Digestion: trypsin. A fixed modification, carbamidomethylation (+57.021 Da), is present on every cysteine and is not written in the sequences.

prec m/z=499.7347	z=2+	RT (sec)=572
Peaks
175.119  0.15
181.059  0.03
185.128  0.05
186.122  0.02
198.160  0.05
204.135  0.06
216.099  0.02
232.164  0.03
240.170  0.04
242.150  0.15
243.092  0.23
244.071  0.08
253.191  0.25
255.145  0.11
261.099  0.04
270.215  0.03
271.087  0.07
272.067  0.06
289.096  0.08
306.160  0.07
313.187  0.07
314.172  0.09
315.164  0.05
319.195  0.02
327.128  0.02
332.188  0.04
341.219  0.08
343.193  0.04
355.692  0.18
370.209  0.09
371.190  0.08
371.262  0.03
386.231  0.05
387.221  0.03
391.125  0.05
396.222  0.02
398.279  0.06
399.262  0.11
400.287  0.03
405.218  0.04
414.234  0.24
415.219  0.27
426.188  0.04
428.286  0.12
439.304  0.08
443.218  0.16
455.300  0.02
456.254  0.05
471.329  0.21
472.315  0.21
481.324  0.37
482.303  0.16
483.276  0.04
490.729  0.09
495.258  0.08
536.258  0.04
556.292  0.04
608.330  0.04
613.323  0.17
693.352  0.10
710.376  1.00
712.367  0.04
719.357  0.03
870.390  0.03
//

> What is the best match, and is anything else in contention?
QCPGIHMR, very strong, 99%

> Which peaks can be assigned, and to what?
y1 = 175.119, a2 = 261.099, b2-H2O = 271.087, b2-NH3 = 272.067, b2 = 289.096, y2 = 306.160, y6 2+ = 355.692, y3-NH3 = 426.188, y3 = 443.218, parent-H2O 2+ = 490.729, y5 = 613.323, y6-NH3 = 693.352, y6 = 710.376

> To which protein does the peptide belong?
Sperm acrosome associated 4 (SPACA4, M3Z6M6, Mustela putorius), residues 33 to 40.

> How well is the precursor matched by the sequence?
Against the calculated m/z of 499.7366, the error is -3.7 ppm.

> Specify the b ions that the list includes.
b2.